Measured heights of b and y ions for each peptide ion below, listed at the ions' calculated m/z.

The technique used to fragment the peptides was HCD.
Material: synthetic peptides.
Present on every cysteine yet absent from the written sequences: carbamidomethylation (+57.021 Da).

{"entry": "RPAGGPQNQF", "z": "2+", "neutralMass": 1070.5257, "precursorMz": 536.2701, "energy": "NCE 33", "data": [[166.086,170,"y1"],[254.161,100,"b2"],[268.651,70,"b6++"],[294.145,60,"y2"],[325.198,120,"b3"],[332.680,240,"b7++"],[382.220,130,"b4"],[389.701,350,"b8++"],[408.188,30,"y3"],[439.241,749,"b5"],[453.731,220,"b9++"],[536.294,110,"b6"],[664.353,999,"b7"],[778.395,509,"b8"],[906.454,160,"b9"]]}

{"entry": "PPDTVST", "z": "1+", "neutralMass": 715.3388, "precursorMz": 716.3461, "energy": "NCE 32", "data": [[195.113,110,"b2"],[207.098,100,"y2"],[310.140,819,"b3"],[411.187,999,"b4"],[510.256,929,"b5"],[597.288,639,"b6"],[619.293,619,"y6"]]}

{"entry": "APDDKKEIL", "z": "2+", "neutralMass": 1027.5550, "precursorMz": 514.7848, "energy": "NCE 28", "data": [[132.102,52,"y1"],[169.097,91,"b2"],[245.186,65,"y2"],[284.124,39,"b3"],[373.226,13,"y6++"],[392.695,39,"b7++"],[399.151,39,"b4"],[430.740,91,"y7++"],[449.237,389,"b8++"],[479.266,999,"y8++"],[502.324,26,"y4"],[527.246,26,"b5"],[630.419,52,"y5"],[655.341,26,"b6"],[745.445,65,"y6"],[784.384,78,"b7"],[860.472,169,"y7"],[897.468,39,"b8"],[957.525,39,"y8"]]}

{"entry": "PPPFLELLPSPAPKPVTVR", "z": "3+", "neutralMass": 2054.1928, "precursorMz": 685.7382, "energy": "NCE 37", "data": [[175.119,150,"y1"],[195.113,80,"b2"],[286.182,30,"y5++"],[350.229,30,"y6++"],[375.235,30,"y3"],[398.756,180,"y7++"],[434.274,40,"y8++"],[439.234,70,"b4"],[482.801,310,"y9++"],[526.317,100,"y10++"],[552.318,160,"b5"],[571.356,979,"y5"],[574.843,280,"y11++"],[631.385,60,"y12++"],[681.361,290,"b6"],[699.451,100,"y6"],[752.448,50,"y14++"],[794.445,340,"b7"],[796.504,999,"y7"],[808.990,20,"y15++"],[867.541,190,"y8"],[907.529,230,"b8"],[931.051,30,"y17++"],[964.594,480,"y9"],[979.577,20,"y18++"],[1051.626,200,"y10"],[1091.614,30,"b10"],[1148.679,889,"y11"],[1261.763,80,"y12"],[1374.847,20,"y13"]]}

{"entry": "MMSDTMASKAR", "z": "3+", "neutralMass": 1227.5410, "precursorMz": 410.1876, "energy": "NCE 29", "data": [[175.119,230,"y1"],[246.156,100,"y2"],[263.088,30,"b2"],[266.664,70,"y5++"],[332.184,80,"y6++"],[374.251,130,"y3"],[382.708,290,"y7++"],[440.221,110,"y8++"],[461.283,500,"y4"],[483.737,450,"y9++"],[532.320,999,"y5"],[549.258,130,"y10++"],[663.361,490,"y6"],[764.408,350,"y7"],[879.435,240,"y8"],[966.467,230,"y9"]]}